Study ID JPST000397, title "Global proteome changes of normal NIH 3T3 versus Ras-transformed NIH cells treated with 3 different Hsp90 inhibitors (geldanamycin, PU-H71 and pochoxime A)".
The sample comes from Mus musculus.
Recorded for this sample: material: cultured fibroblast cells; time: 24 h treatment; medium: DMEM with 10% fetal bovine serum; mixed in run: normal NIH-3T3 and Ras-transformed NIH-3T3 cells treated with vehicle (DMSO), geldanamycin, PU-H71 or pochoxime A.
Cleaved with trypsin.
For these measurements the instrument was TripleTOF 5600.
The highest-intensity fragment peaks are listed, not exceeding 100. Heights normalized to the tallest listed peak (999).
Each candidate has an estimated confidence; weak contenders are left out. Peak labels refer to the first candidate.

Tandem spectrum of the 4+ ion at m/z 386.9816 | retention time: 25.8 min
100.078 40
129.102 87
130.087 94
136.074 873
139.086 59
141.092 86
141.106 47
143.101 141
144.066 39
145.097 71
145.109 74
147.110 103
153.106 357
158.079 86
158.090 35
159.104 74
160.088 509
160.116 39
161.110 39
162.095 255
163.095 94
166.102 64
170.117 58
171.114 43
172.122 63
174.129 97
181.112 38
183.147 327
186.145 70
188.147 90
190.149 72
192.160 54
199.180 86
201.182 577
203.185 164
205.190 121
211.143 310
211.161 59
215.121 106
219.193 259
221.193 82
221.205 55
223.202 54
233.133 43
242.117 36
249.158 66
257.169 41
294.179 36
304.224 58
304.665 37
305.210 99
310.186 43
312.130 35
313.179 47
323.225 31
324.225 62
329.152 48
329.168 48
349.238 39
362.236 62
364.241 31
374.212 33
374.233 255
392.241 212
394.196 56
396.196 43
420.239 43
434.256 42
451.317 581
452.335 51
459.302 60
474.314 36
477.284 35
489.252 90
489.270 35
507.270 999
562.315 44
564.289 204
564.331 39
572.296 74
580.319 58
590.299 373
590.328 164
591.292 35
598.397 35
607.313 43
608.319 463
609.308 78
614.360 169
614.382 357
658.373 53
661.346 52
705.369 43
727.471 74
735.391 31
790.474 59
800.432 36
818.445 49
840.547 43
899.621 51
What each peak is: 451.317 [y1 +K(itraq8)]; 614.382 [y2 +Y]; 727.471 [y3 +I]; 364.241 [y3 2+]; 840.547 [y4 +L]; 392.241 [b1 +(itraq8)-S]; 507.270 [b2 +D]; 608.319 [b3 +T]; 705.369 [b4 +P]; 818.445 [b5 +L]; 489.252 [b2-H2O]; 590.299 [b3-H2O]; 800.432 [b5-H2O]; 580.319 [a3]; 324.225 [internal PLI]; 136.074 [Y immonium]; 305.210 [cleaved tag]
Leading candidate: (itraq8)-SDTPLIYK(itraq8) 0.99
PTMs: an iTRAQ 8-plex tag on the N-terminus and an iTRAQ 8-plex tag on K8
Formula: C57[13C]14H117N15[15N]2O20
Theoretical neutral mass: 1543.9071 Da
Cleavages seen: 7 of 7
Taxon: Mus musculus